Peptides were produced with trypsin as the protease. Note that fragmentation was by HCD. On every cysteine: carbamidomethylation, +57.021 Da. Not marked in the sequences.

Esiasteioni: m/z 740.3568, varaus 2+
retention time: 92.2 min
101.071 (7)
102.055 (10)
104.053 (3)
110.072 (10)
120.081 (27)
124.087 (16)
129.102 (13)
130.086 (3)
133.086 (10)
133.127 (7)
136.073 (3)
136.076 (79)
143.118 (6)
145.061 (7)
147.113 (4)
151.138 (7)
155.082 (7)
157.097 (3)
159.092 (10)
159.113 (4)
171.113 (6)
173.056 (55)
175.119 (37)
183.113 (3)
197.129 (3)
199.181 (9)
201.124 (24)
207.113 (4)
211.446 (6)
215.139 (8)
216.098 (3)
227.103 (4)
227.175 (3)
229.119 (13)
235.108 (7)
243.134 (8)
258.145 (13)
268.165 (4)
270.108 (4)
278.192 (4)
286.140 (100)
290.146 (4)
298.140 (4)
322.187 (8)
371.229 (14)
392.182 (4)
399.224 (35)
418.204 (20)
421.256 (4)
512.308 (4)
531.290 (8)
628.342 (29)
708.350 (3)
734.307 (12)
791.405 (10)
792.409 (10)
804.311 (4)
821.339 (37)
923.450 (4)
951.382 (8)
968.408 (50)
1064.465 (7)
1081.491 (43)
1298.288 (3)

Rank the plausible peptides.
(+43.01)-ELILFSNSDNER - confident

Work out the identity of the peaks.
y1 = 175.119 | y3 = 418.204 | y6 = 734.307 | y7 = 821.339 | y8 = 968.408 | y9 = 1081.491 | b1 = 173.056 | b2 = 286.140 | b3 = 399.224 | b4 = 512.308 | y7-NH3 = 804.311 | y8-NH3 = 951.382 | y9-NH3 = 1064.465 | a1 = 145.061 | a2 = 258.145 | a3 = 371.229 | int(LI-CO) = 199.181 | int(FS-CO) = 207.113 | int(LI) = 227.175 | int(FS) = 235.108 | immonium E = 102.055 | immonium F = 120.081

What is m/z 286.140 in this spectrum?
At m/z 286.140 the ion is b2, which denotes the first 2 residues (EL), charge 1+.

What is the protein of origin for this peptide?
DNA topoisomerase 2-alpha (TOP2A, P11388), residues 702 to 713 (other genes whose proteins hold it: 1).

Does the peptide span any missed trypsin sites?
None were missed.